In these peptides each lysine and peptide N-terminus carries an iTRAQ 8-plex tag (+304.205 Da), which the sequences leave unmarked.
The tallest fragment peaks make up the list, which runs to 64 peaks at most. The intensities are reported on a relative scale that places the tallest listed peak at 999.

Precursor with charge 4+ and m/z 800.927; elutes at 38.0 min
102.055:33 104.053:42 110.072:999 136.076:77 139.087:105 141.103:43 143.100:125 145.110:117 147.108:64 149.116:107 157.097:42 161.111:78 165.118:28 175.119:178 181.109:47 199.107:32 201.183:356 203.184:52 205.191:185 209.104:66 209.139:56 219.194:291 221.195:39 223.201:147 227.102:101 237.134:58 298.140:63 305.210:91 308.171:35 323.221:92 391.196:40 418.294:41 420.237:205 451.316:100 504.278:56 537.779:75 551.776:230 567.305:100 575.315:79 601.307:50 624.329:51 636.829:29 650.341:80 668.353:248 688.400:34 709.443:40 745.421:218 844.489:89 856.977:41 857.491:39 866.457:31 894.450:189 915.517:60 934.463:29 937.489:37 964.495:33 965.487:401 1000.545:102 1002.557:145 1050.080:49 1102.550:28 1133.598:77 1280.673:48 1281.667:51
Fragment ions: E immonium (102.055); M immonium (104.053); H immonium (110.072); internal VG (157.097); y1 (175.119); internal AH-28 (181.109); internal TP (199.107); internal AH (209.104); internal HV-28 (209.139); internal PE (227.102); internal HV (237.134); internal PEA (298.140); cleaved tag (305.210); internal AHV (308.171); y3 (391.196); b1 (420.237); y4 (504.278); b7(2+) (551.776); b2 (567.305); y5 (575.315); b8(2+) (601.307); b9(2+) (636.829); b3-18 (650.341); b3 (668.353); y6 (688.400); y7 (745.421); y8 (844.489); y13(2+) (856.977); a5 (866.457); b5 (894.450); y9 (915.517); b21(3+) (937.489); b6 (965.487); y16(2+) (1000.545); y10 (1002.557); y17(2+) (1050.080); b7 (1102.550); y11 (1133.598); y12 (1280.673); y12 isotope (1281.667)
Peptide candidates:
1) DFTPEAHVATDKFMSAVGLALSER 99%
PTMs: only the fixed ones | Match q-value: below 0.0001 | Source protein: Hemoglobin, alpha embryonic 5 (A0A3Q1EWQ7) | Organism: Acanthochromis polyacanthus | Order not shown by the fragments: P4-E5, T10-D11, S22-E23

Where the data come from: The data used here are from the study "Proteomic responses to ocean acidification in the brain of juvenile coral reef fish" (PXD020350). Sample species: Acanthochromis polyacanthus. Recorded for this sample: material: whole brain; time: juvenile, 5 weeks old; extract: protein, tryptic peptides, SCX fractionated; mixed channels: control and elevated CO2 (short-term, long-term, inter-generational) for sensitive and tolerant parental phenotypes. Digestion: trypsin. Data acquired on Q Exactive HF.